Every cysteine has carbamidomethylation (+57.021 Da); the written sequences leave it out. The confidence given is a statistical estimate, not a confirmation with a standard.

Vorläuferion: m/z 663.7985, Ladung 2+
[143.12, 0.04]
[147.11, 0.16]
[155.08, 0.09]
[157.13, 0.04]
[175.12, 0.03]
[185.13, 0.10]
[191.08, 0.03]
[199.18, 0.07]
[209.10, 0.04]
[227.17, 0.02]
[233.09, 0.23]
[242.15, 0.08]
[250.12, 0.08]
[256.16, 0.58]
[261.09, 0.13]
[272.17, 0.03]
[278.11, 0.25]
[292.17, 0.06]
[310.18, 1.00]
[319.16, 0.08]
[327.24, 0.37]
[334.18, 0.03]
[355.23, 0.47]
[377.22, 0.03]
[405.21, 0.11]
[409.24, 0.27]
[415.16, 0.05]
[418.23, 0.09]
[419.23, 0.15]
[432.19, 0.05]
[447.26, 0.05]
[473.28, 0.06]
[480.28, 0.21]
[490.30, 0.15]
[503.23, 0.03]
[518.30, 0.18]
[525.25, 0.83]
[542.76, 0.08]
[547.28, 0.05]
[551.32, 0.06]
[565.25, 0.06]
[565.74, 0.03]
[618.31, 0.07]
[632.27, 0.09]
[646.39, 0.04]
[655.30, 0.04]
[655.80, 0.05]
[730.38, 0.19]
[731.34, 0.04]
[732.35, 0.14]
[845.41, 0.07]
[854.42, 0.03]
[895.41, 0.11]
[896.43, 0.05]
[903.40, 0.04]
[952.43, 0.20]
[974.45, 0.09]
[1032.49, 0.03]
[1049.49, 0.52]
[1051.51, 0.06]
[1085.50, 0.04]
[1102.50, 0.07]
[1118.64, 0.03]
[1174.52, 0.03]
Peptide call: YNPGYNAEVGDK (very high)
Calculated monoisotopic mass: 1325.5888 Da; Matched intensity: 35%; Bonds covered: 9 of 11; From protein: NADH dehydrogenase [ubiquinone] 1 alpha subcomplex subunit 10, mitochondrial (I79_005285, G3H4S4); Organism: Cricetulus griseus; Neutral mass: 1325.582 Da; Order taken from the database: Y1-N2, G10-D11
Ions assigned: y1 at 147.11, y3 at 319.16, y4 at 418.23, y5 at 547.28, y6 at 618.31, y7 at 732.35, y8 at 895.41, y9 at 952.43, y10 at 1049.49, y10^2 at 525.25, b2 at 278.11, b4 at 432.19, b2-NH3 at 261.09, b4-NH3 at 415.16, a2 at 250.12, p-NH3^2 at 655.30, int PGYNAE at 632.27, p-NH3^2 iso1 at 655.80

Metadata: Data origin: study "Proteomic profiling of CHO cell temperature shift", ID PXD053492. Source organism: Cricetulus griseus. Cells were lysed in RIPA buffer with sonication, then digested with trypsin by semi-automated SP3. Peptides were separated by nano C18 reversed-phase LC with a 150 min gradient and analysed by Orbitrap DDA (top 20 HCD) in positive mode. Recorded for this sample: strain: CHO-K1 (monoclonal antibody producing); material: cells; medium: SFM-II; treatment: temperature shift to 31 °C. Digestion enzyme: trypsin. The instrument in this experiment was Orbitrap Eclipse; ions were fragmented by HCD.